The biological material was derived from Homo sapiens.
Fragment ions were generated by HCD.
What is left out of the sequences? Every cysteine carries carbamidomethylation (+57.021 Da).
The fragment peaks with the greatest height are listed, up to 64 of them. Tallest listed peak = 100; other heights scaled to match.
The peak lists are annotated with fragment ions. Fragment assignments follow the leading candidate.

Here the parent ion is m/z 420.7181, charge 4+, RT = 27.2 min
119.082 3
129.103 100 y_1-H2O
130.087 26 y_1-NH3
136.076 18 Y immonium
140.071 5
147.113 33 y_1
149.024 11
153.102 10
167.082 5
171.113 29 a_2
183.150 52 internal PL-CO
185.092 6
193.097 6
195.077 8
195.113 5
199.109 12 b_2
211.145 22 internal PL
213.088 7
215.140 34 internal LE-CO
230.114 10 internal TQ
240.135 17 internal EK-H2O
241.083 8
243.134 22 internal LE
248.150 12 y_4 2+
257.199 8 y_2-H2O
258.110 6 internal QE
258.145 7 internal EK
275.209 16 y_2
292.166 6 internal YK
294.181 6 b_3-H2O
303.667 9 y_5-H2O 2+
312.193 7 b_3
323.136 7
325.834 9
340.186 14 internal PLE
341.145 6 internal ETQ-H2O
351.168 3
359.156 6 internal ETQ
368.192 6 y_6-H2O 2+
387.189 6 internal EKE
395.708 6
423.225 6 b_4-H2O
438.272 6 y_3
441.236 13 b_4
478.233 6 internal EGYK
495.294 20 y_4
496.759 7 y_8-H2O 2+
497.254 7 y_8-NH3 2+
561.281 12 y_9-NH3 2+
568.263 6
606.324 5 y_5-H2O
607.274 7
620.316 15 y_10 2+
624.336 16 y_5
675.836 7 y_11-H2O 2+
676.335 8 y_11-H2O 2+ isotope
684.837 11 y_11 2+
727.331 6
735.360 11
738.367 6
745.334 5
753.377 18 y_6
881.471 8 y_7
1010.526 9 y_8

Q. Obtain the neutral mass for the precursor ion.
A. Result 1678.843 Da; calc: (m/z − 1.00728) × 4.

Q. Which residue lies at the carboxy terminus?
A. K, that is, lysine.

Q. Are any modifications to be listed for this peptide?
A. No, nothing to report.

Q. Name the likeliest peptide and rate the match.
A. TPLETQEKEEGYKK
P(correct): 0.99

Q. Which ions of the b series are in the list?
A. b2, b3 and b4.

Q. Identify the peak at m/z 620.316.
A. The annotation at m/z 620.316 is y_10 2+, which stands for the last 10 residues (TQEKEEGYKK), charge 2+.

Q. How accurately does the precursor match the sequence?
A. The calculated m/z comes out at 420.7176, for an error of +1.1 ppm.